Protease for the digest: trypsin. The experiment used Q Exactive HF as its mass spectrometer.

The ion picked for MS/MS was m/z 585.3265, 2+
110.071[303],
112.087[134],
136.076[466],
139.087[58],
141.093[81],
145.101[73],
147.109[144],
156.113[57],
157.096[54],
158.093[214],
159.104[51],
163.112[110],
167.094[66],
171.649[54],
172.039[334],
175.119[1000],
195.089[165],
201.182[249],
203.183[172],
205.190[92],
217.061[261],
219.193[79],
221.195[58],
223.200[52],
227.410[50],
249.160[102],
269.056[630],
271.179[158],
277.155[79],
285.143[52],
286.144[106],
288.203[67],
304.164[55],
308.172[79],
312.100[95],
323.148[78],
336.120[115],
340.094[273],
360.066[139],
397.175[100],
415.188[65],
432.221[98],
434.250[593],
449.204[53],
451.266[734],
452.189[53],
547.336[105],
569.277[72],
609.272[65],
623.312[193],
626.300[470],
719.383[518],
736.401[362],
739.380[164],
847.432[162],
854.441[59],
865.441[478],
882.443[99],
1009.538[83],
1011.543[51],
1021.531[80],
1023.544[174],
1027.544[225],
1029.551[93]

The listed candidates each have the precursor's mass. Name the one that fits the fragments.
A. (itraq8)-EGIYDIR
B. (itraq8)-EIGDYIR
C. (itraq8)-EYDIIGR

Answer: B, (itraq8)-EIGDYIR. Matched fragment ions of the b and y series: 5 for A, 9 for B and 3 for C.

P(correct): 95%
Fragment matches:
112.087,imm. R-NH3
136.076,imm. Y
158.093,y1-NH3
175.119,y1
271.179,y2-NH3
288.203,y2
336.120,GDY internal
434.250,b1
449.204,IGDY internal
451.266,y3
547.336,b2
623.312,y5
719.383,b4
736.401,y6
882.443,b5